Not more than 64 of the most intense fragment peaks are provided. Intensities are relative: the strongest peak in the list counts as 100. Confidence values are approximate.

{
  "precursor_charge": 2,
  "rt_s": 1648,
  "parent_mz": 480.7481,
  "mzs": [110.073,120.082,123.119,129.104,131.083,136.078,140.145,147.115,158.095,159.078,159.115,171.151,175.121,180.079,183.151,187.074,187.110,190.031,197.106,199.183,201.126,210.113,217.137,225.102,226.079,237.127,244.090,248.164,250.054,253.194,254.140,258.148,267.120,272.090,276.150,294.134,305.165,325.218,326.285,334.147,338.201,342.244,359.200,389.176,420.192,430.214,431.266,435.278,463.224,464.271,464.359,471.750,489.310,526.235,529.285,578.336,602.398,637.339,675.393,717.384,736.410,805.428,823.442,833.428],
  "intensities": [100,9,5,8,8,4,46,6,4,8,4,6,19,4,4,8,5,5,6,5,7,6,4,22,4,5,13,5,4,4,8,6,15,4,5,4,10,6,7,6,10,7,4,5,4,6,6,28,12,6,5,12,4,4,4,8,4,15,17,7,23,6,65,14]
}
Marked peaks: y1 +R at 175.121, y3 +IF at 435.278, y5 +SD at 637.339, y6 +V at 736.410, y7 +S at 823.442, b2 +HS at 225.102, b5 +VSD at 526.235, y1-NH3 at 158.095, y2-NH3 at 305.165, y7-H2O at 805.428, a2 at 197.106, precursor-H2O 2+ at 471.750, SV-CO internal at 159.115, SV internal at 187.110, SDIF internal at 463.224, imm. H at 110.073, imm. F at 120.082
Ranked matches:
1) HSVSDIFR, 0.99
Modified residues: none
Molecular formula: C42H65N13O13
Error: -0.9 ppm
Matched intensity: 50%
Cleavages seen: 5 of 7
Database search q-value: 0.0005
Source protein: SD04017p (Dmel\CG1902, Q7K1M4)
Taxon: Drosophila melanogaster
Precursor neutral mass: 959.482 Da
Stretches of unproven order: S4-D5, I6-F7

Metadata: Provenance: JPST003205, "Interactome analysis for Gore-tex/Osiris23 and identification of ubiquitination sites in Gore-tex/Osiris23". Sample source (organism): Drosophila melanogaster. Conditions of this sample: strain: Schneider 2 (S2) cells; material: cultured cells; medium: Sf-900II serum-free medium. Peptides were generated by digestion with trypsin.